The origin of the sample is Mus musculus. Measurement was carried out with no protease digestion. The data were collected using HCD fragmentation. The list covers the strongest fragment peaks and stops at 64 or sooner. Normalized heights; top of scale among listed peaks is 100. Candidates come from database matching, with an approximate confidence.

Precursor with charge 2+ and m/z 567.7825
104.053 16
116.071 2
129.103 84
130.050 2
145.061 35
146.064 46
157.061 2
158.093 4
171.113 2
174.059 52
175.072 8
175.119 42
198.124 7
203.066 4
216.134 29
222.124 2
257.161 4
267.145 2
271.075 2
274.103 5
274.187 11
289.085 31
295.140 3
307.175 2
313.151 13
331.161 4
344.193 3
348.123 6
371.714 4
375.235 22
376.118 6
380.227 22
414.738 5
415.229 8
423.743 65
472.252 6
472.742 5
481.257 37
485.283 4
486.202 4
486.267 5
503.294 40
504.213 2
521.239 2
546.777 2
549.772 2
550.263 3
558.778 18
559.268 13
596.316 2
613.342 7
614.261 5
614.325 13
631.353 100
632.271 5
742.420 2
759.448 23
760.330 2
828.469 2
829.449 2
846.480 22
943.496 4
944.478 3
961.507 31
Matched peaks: {"175.12": "y1 +R", "274.19": "y2 +V", "375.24": "y3 +T", "503.29": "y4 +Q", "631.35": "y5 +Q", "759.45": "y6 +K", "380.23": "y6++", "846.48": "y7 +S", "423.74": "y7++", "961.51": "y8 +D", "481.26": "y8++", "174.06": "b1 +(+42.01)-M", "289.09": "b2 +D", "376.12": "b3 +S", "504.21": "b4 +K", "632.27": "b5 +Q", "760.33": "b6 +Q", "158.09": "y1-NH3", "257.16": "y2-NH3", "485.28": "y4-H2O", "486.27": "y4-NH3", "613.34": "y5-H2O", "614.33": "y5-NH3", "307.18": "y5-H2O++", "742.42": "y6-NH3", "371.71": "y6-NH3++", "828.47": "y7-H2O", "829.45": "y7-NH3", "414.74": "y7-H2O++", "415.23": "y7-NH3++", "943.50": "y8-H2O", "944.48": "y8-NH3", "472.25": "y8-H2O++", "472.74": "y8-NH3++", "271.08": "b2-H2O", "486.20": "b4-H2O", "614.26": "b5-H2O", "146.06": "a1", "348.12": "a3", "558.78": "parent-H2O++", "559.27": "parent-NH3++", "175.07": "internal-DS-CO", "198.12": "internal-SK-H2O", "203.07": "internal-DS", "216.13": "internal-SK", "313.15": "internal-DSK-H2O", "331.16": "internal-DSK", "344.19": "internal-SKQ", "104.05": "imm. M"}
Sequence: (+42.01)-MDSKQQTVR 99%
Elemental formula: C45H79N15O17S
Theoretical neutral mass: 1133.5499 Da
Precursor error: +0.5 ppm
Explained intensity: 84%
Backbone bonds with an ion: 8 of 8
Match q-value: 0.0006
Protein match: Estradiol 17 beta-dehydrogenase 5 (Akr1c6, P70694)
Location: 1-9
Observed mass: 1133.550 Da